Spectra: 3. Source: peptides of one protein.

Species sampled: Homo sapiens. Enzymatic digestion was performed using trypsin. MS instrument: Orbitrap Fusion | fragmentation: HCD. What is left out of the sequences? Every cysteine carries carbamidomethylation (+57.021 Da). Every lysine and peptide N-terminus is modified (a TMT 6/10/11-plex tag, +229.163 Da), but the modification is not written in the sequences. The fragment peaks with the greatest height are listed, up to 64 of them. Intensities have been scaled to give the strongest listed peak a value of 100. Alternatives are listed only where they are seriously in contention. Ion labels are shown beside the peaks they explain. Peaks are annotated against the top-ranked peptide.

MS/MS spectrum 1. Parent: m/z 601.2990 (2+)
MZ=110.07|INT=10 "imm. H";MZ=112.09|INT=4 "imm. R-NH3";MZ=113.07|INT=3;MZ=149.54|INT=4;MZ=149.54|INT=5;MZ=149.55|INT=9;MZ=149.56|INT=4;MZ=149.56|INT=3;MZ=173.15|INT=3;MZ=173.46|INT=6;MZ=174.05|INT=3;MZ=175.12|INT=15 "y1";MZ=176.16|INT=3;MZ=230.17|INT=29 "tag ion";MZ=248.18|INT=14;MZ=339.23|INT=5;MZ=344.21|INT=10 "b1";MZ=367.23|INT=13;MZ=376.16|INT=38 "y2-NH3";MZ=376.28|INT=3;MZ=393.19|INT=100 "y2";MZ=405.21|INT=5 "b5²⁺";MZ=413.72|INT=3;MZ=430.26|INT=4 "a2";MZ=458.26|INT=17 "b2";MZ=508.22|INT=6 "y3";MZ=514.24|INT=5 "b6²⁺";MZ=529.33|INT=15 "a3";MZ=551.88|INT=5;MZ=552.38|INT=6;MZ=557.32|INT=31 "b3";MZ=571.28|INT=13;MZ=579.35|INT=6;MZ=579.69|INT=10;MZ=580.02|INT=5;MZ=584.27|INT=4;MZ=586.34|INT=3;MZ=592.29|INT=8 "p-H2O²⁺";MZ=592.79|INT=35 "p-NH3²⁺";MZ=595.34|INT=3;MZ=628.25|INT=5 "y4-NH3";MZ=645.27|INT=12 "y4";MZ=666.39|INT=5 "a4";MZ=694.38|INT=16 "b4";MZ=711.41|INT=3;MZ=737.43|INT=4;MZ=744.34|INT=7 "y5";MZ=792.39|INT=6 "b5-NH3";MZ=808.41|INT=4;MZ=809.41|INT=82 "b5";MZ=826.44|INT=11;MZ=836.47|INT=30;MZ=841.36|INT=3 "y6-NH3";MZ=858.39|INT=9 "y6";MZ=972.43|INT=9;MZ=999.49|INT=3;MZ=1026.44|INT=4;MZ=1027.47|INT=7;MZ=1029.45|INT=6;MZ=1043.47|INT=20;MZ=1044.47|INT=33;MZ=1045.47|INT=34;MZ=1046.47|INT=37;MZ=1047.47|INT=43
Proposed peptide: NNVHDW(diox)R [probable]

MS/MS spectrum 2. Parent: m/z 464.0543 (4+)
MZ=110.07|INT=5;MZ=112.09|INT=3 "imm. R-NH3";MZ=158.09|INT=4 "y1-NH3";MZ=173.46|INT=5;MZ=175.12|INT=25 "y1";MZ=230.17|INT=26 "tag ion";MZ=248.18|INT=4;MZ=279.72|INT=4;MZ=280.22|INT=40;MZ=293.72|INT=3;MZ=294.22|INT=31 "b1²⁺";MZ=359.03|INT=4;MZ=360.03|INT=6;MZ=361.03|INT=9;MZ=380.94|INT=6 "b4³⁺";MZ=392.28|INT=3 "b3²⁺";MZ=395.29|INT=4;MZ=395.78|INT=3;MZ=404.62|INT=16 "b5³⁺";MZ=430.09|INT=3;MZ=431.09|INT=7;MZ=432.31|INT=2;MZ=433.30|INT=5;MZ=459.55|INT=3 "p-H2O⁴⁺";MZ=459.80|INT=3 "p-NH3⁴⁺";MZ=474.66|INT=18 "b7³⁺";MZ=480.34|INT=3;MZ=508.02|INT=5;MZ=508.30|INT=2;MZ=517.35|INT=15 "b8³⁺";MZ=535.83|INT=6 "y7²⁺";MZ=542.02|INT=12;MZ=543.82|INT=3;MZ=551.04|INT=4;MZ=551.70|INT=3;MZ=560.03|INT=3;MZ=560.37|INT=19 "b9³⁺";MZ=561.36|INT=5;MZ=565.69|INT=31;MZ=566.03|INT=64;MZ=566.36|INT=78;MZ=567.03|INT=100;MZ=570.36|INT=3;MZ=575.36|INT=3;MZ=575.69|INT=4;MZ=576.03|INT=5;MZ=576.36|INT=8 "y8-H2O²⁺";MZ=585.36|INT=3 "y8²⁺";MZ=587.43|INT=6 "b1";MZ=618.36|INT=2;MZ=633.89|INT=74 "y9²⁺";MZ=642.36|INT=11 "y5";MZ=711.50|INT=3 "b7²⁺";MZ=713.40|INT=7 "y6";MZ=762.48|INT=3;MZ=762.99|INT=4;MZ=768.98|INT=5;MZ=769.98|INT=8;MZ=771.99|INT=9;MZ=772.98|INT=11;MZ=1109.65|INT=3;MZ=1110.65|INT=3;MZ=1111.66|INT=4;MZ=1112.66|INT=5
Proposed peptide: KPVKAPLQER [secure]

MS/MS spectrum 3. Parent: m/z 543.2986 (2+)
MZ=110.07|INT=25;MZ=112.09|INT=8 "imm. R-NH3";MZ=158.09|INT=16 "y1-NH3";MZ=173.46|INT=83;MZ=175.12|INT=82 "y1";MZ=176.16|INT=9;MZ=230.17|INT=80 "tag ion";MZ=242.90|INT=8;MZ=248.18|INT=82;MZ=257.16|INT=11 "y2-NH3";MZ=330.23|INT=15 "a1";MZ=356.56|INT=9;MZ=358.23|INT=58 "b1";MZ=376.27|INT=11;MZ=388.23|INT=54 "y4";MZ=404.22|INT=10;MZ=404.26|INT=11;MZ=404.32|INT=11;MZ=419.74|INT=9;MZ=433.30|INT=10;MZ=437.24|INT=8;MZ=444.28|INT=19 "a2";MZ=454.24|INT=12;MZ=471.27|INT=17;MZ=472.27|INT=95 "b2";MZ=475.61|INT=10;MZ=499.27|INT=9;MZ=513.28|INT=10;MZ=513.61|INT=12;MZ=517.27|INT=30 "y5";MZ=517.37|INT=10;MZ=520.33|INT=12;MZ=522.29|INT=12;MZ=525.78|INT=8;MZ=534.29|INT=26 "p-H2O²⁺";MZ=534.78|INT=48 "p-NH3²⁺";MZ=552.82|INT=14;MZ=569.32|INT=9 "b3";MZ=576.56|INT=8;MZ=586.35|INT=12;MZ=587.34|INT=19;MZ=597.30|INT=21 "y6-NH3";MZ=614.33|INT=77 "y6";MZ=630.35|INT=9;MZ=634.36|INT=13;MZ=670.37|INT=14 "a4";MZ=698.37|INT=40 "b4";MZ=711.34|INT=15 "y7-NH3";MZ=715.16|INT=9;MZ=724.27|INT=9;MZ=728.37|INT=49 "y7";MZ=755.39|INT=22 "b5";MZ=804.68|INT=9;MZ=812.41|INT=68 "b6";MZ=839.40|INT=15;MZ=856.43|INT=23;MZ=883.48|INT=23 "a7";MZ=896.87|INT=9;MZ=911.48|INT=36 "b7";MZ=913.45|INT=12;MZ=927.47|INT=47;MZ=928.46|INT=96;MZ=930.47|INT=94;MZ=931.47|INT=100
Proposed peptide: QNPQ(deam)GGVR [secure]

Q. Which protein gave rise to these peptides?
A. Acrosin (ACR, P10323).

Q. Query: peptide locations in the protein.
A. QNPQGGVR (35-42), NNVHDWR (94-100), KPVKAPLQER (114-123).

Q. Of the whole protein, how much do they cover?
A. Covered residues: 25/421 (6%).